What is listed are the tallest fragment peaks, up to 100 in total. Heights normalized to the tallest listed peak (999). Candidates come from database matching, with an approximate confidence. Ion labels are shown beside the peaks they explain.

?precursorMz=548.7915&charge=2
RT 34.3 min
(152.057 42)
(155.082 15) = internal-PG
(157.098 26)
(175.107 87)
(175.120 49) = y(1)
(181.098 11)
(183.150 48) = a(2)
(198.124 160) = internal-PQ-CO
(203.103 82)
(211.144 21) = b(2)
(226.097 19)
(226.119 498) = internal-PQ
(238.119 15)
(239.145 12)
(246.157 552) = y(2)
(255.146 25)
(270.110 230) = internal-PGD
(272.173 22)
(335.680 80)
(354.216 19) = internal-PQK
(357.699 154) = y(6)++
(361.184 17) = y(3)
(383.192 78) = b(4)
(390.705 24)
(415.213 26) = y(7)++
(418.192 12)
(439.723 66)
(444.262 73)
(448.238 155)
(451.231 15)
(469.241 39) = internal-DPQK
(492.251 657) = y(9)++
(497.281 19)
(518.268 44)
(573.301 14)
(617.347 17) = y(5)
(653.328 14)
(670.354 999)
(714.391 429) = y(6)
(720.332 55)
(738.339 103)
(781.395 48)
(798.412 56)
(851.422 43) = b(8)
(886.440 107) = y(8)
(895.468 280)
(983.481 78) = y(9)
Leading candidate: IPGDPQKDAR (prob. 99%)
Mods: none
Formula: C46H77N15O16
Calculated monoisotopic mass: 1095.5673 Da
Mass error: +1.1 ppm
Intensity explained: 57%
Bonds covered: 8 of 9
Species: Ruegeria pomeroyi
Precursor neutral mass: 1095.568 Da
Another precursor seems to contribute: TTPQPETAPR, 2+, precursor 549.28. Ions: b(2) at 203.103; y(2) at 272.173; y(5) at 573.301; y(6) at 670.354; y(7) at 798.412; y(8) at 895.468

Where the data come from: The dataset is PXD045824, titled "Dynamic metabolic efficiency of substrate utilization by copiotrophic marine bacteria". Species in the dataset: Alteromonas macleodii and Ruegeria pomeroyi DSS-3. Conditions of this sample: strain: DSS-3; material: cells; medium: acetate. For digestion, trypsin was used. Mass spectrometer used: Orbitrap Fusion.